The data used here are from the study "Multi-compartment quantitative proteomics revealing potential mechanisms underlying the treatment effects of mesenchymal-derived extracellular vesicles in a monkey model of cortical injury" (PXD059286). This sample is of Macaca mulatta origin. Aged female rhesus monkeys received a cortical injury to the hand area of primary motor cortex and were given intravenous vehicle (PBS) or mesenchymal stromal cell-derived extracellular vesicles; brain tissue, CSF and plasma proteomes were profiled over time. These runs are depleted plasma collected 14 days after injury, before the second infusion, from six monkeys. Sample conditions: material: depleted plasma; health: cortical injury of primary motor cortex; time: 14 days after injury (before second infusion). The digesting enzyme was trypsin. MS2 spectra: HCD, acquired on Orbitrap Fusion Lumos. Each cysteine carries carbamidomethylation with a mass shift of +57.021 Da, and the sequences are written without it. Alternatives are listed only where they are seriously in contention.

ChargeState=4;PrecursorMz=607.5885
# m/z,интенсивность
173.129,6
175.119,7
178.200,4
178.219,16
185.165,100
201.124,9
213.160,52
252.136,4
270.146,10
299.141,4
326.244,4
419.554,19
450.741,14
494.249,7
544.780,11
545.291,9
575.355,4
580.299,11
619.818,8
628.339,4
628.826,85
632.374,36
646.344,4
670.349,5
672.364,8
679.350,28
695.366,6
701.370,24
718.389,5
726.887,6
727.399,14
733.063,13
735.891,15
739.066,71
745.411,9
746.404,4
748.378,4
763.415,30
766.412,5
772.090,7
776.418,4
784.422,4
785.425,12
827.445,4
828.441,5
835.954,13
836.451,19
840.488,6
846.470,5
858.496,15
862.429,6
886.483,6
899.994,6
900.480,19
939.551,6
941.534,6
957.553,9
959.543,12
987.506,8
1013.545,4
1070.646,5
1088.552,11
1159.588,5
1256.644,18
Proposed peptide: LVLSSEKTVLTPATSHMGSVTIR 99%
Mods: none
Chemical formula: C105H183N29O34S
Theoretical neutral mass: 2426.3203 Da
Mass error: +1.9 ppm
Explained intensity: 83%
Peak annotations: {"173.129": "internal-LS-CO", "175.119": "y1", "185.165": "a2", "201.124": "internal-LS", "213.160": "b2", "252.136": "internal-TPA-H2O", "270.146": "internal-TPA", "326.244": "b3", "419.554": "y12+++", "450.741": "y8++", "544.780": "y10++", "575.355": "y5", "580.299": "y11++", "619.818": "y12-H2O++", "628.826": "y12++", "632.374": "y6", "670.349": "y13-H2O++", "672.364": "y19+++", "679.350": "y13++", "701.370": "y20+++", "726.887": "y14-H2O++", "735.891": "y14++", "739.066": "y21+++", "745.411": "y7-H2O", "763.415": "y7", "772.090": "y22+++", "776.418": "y15-H2O++", "785.425": "y15++", "827.445": "y16-NH3++", "835.954": "y16++", "836.451": "y16++ 13C", "840.488": "b8-H2O", "858.496": "b8", "899.994": "y17++", "900.480": "y8", "939.551": "b9-H2O", "957.553": "b9", "987.506": "y9", "1070.646": "b10", "1088.552": "y10", "1159.588": "y11", "1256.644": "y12"}